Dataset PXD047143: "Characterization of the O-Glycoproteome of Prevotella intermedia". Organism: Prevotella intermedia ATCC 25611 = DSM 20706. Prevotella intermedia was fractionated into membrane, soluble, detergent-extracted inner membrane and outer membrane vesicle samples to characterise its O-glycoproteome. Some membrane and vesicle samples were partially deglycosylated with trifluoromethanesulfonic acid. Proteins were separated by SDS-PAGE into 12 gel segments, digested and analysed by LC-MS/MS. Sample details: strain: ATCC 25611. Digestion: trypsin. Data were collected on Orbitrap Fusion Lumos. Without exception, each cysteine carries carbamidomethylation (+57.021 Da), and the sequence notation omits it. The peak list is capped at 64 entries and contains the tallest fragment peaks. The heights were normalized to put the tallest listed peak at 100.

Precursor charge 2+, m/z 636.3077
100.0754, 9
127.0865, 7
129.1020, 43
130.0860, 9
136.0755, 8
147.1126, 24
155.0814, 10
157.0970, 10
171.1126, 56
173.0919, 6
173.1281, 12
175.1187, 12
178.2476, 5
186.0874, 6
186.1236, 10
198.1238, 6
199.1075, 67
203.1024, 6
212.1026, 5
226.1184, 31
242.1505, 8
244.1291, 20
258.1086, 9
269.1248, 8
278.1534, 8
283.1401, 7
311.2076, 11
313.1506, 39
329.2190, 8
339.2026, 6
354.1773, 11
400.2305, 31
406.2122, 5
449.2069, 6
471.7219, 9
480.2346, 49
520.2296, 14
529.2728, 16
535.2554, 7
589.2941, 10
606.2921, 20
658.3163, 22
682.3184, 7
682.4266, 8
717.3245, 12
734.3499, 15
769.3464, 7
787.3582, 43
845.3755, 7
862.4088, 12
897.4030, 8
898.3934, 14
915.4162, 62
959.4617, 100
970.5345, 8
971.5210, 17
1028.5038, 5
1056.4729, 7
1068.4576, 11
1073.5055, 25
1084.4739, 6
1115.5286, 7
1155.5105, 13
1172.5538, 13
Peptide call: [Delta:H(2)C(2)]-TANPQQAEQMK (moderate)
Neutral mass: 1270.601 Da
Annotated peaks:
ion	m/z
y1	147.1126
y2	278.1534
y3	406.2122
y4	535.2554
y5	606.2921
y6	734.3499
y7	862.4088
y8	959.4617
y8 2+	480.2346
y9	1073.5055
b2	199.1075
b3	313.1506
y1-H2O	129.1020
y1-NH3	130.0860
y6-NH3	717.3245
y7-NH3	845.3755
y8-NH3 2+	471.7219
y9-NH3	1056.4729
a1	100.0754
a2	171.1126
int(AN)	186.0874
int(PQ-CO)	198.1238
int(NP)	212.1026
int(PQ)	226.1184
int(EQ)	258.1086
int(ANP)	283.1401
int(PQQ)	354.1773
int(PQQAEQ)	682.3184